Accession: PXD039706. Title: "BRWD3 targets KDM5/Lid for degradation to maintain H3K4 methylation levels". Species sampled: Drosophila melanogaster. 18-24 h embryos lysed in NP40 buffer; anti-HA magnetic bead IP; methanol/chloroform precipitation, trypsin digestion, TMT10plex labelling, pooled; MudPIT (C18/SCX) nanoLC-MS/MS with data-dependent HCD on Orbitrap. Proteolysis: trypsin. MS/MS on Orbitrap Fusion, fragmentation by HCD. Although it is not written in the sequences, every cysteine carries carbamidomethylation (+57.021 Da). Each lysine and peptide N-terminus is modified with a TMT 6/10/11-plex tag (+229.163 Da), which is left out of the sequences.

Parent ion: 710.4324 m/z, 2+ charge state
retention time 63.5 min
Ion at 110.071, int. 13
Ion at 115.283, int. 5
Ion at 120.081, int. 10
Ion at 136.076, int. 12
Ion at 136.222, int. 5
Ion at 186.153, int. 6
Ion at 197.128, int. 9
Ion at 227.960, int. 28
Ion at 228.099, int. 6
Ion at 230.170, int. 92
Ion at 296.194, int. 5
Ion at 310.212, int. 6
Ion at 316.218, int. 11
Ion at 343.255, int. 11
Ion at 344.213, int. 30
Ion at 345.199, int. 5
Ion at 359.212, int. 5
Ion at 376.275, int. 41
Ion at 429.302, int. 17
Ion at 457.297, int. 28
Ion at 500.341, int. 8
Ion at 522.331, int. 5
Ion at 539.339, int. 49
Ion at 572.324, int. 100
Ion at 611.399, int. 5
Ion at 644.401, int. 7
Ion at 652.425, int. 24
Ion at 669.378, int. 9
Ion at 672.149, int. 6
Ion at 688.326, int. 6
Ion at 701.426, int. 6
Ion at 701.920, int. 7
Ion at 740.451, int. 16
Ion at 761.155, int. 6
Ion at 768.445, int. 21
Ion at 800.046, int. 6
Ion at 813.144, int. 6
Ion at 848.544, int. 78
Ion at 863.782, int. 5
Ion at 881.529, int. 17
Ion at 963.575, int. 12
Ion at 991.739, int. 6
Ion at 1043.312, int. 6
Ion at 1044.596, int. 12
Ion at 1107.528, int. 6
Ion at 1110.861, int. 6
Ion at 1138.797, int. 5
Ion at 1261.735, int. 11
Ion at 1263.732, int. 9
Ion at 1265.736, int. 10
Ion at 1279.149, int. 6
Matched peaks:
imm(Y): 136.076
internal-PV: 197.128
tag ion: 230.170
internal-PVI: 310.212
a1: 316.218
b1: 344.213
y1: 376.275
a2: 429.302
b2: 457.297
y2: 539.339
b3: 572.324
y3: 652.425
b4: 669.378
p-H2O^2+: 701.426
p-NH3^2+: 701.920
a5: 740.451
b5: 768.445
y5: 848.544
b6: 881.529
y6: 963.575
b7: 1044.596
Candidate: NLDPVIYK
P(correct): 0.99
Other contenders: none close
Modifications: only the fixed ones
Precursor error: -2.6 ppm
Bonds covered: 7 of 7
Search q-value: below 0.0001
From protein: Innexin inx1 (ogre, P27716)
Protein positions: 336-343
Species: Drosophila melanogaster
Neutral mass: 1418.850 Da
Residues whose order the peaks leave open: none